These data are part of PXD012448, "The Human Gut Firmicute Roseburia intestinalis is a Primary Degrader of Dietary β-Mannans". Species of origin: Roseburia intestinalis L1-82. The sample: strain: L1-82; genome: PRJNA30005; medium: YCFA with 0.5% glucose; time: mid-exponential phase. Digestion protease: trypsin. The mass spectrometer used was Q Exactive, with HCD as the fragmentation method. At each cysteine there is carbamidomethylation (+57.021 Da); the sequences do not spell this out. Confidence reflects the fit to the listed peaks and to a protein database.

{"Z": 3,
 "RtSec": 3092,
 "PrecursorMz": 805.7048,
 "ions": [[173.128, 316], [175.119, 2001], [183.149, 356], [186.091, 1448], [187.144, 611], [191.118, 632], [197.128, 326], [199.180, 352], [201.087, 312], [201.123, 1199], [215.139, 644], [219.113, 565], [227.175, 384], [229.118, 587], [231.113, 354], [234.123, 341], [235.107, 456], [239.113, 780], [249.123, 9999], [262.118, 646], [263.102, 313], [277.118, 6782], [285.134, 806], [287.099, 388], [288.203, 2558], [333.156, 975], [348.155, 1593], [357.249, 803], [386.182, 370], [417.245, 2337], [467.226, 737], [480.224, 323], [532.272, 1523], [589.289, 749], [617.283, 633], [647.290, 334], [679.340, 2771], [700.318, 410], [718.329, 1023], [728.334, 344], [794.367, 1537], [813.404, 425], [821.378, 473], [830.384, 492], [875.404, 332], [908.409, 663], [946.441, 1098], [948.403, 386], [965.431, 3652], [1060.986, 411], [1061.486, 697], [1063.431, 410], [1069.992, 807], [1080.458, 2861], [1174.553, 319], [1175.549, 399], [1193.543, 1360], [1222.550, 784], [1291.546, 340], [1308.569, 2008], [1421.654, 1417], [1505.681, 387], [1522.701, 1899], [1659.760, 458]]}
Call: FEAFNFHTIDIN(deam)GNDFDEIR, probability 0.99
PTMs: deamidation on N12 | Molecular formula: C109H151N27O36 | Calculated mass: 2414.0815 Da | Precursor mass error: +4.6 ppm | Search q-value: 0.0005 | From protein: Transketolase 1 (tktA, C7GFA3) | Protein positions: 197-216
Matched peaks: {"175.119": "y1", "187.144": "internal TI-CO", "191.118": "internal AF-CO", "197.128": "internal TI-H2O", "201.087": "internal EA", "201.123": "internal ID-CO", "215.139": "internal TI", "219.113": "internal AF", "229.118": "internal ID", "234.123": "internal FN-CO", "235.107": "internal DF-CO", "239.113": "internal HT", "249.123": "a2", "262.118": "internal FN", "263.102": "internal DF", "277.118": "b2", "285.134": "internal FH", "287.099": "internal N(deam)GN", "288.203": "y2", "333.156": "internal AFN", "348.155": "b3", "386.182": "internal FHT", "417.245": "y3", "467.226": "internal HTID", "480.224": "internal AFNF", "532.272": "y4", "679.340": "y5", "794.367": "y6", "821.378": "y14-H2O++", "830.384": "y14++", "908.409": "y7", "948.403": "y8-NH3", "965.431": "y8", "1060.986": "y18-H2O++", "1061.486": "y18-NH3++", "1063.431": "y9-NH3", "1069.992": "y18++", "1080.458": "y9", "1193.543": "y10", "1222.550": "b10", "1291.546": "y11-NH3", "1308.569": "y11", "1421.654": "y12", "1505.681": "y13-NH3", "1522.701": "y13", "1659.760": "y14"}